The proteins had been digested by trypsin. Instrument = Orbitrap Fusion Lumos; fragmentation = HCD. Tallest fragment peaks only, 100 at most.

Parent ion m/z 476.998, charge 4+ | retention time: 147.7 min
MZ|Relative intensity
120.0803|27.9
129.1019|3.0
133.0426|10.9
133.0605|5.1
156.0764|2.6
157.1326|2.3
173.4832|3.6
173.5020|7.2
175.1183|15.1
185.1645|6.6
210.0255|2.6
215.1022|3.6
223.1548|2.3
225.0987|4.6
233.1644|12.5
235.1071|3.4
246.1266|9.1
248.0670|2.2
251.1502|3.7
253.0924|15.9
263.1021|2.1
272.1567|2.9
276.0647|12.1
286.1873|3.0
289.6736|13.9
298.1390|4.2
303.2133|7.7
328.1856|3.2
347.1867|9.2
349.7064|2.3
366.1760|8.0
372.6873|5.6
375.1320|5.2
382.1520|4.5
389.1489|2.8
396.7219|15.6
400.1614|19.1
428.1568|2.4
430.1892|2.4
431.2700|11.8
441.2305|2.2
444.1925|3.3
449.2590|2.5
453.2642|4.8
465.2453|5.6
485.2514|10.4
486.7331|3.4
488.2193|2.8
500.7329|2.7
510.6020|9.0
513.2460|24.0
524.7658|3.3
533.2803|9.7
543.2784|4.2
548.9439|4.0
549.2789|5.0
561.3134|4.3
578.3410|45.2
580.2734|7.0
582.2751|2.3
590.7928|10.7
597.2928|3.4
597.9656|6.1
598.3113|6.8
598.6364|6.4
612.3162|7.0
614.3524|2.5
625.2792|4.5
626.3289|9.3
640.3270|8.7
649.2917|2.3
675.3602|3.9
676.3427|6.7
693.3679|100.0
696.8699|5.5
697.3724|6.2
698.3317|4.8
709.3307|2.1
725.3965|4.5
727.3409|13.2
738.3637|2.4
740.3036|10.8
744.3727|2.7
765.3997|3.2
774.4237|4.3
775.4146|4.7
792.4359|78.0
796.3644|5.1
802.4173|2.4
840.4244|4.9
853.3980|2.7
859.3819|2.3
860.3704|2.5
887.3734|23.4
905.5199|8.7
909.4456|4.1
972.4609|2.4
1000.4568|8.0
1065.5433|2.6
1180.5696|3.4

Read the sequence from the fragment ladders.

Precursor m/z 476.998 at 4+ works out to 1903.963 Da neutral mass.

Stepping through the y ions from the C-terminus, beginning from water plus a proton (19.018):
y1 175.1183: +156.1005 = R
y2 303.2133: +128.0950 = K
y3 431.2700: +128.0567 = Q
y4 578.3410: +147.0710 = F
y5 693.3679: +115.0269 = D
y6 792.4359: +99.0680 = V
y7 905.5199: +113.0840 = L/I
y8 1065.5433: +160.0234 = C(+57.02)
y9 1180.5696: +115.0263 = D
Intact peptide (MH+) less the final y ion: 724.40 = unidentified residues

b ladder as read from the N-terminus, with a proton (1.007) as the base:
b(n) 513.2460: +512.2387 = unidentified residues
b(n) 626.3289: +113.0829 = L/I
b(n) 725.3965: +99.0676 = V
b(n) 840.4244: +115.0279 = D
b(n) 1000.4568: +160.0324 = C(+57.02)

Reading, N- to C-terminus: <gap 512.2387>LVDC(cam)LVDFQKR (unresolved stretches are given as masses). I and L are not distinguished.

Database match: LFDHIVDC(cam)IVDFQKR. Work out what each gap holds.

512.2387: LFDH, 512.238 by calculation
Whole peptide: calculated 1903.961 Da, measured 1903.963.

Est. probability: 99%
Annotation: 120.0803 [imm F], 133.0426 [imm C(cam)], 175.1183 [y1], 215.1022 [internal VD], 223.1548 [internal HI-CO], 225.0987 [internal DH-CO], 233.1644 [a2], 235.1071 [internal FD-CO], 251.1502 [internal HI], 253.0924 [internal DH], 263.1021 [internal FD], 276.0647 [internal DC(cam)], 286.1873 [y2-NH3], 289.6736 [y4²⁺], 303.2133 [y2], 328.1856 [internal IVD], 347.1867 [y5²⁺], 366.1760 [internal DHI], 375.1320 [internal VDC(cam)], 389.1489 [internal DC(cam)I], 396.7219 [y6²⁺], 400.1614 [internal FDH], 431.2700 [y3], 453.2642 [y7²⁺], 465.2453 [internal DHIV], 485.2514 [a4], 488.2193 [internal IVDC(cam)], 500.7329 [b8²⁺], 510.6020 [y12³⁺], 513.2460 [b4], 524.7658 [y8-NH3²⁺], 533.2803 [y8²⁺], 548.9439 [y13³⁺], 549.2789 [y13³⁺ M+1], 561.3134 [y4-NH3], 578.3410 [y4], 582.2751 [y9-NH3²⁺], 590.7928 [y9²⁺], 597.9656 [y14³⁺], 626.3289 [b5], 640.3270 [y10²⁺], 675.3602 [y5-H2O], 676.3427 [y5-NH3], 693.3679 [y5], 696.8699 [y11²⁺], 697.3724 [y11²⁺ M+1], 725.3965 [b6], 765.3997 [y12²⁺], 774.4237 [y6-H2O], 775.4146 [y6-NH3], 792.4359 [y6], 840.4244 [b7], 905.5199 [y7], 972.4609 [a8], 1000.4568 [b8], 1065.5433 [y8], 1180.5696 [y9]